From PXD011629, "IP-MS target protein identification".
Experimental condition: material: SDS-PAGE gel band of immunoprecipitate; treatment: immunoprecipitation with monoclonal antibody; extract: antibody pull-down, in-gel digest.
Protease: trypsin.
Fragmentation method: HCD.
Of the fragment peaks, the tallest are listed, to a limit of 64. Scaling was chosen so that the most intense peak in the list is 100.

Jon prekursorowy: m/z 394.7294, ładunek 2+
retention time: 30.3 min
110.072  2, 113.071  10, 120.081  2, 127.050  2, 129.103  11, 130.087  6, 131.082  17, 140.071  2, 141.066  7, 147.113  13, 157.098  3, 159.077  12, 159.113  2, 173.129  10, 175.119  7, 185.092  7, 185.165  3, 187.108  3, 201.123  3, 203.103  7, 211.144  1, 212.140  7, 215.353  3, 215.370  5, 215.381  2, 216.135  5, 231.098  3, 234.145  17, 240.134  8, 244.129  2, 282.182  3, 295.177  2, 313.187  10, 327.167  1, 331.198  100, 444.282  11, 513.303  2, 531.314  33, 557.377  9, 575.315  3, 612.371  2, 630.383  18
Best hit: GTVSLPSK (99%)
Elemental formula: C34H61N9O12 | Monoisotopic mass: 787.4440 Da | Matched intensity: 80% | Backbone bonds with an ion: 6 of 7 | Protein match: Heme A synthase COX15 (COX15, Q7KZN9) | Position in protein: 56-63 | Neutral mass: 787.444 Da
Fragment matches: 129.103: y1-H2O | 130.087: y1-NH3 | 131.082: a2 | 141.066: b2-H2O | 147.113: y1 | 157.098: internal PS-CO | 159.077: b2 | 159.113: internal VS-CO | 173.129: internal TV-CO | 185.092: internal PS | 187.108: internal VS | 201.123: internal TV | 211.144: internal LP | 216.135: y2-H2O | 234.145: y2 | 240.134: b3-H2O | 313.187: y3-H2O | 327.167: b4-H2O | 331.198: y3 | 444.282: y4 | 513.303: y5-H2O | 531.314: y5 | 612.371: y6-H2O | 630.383: y6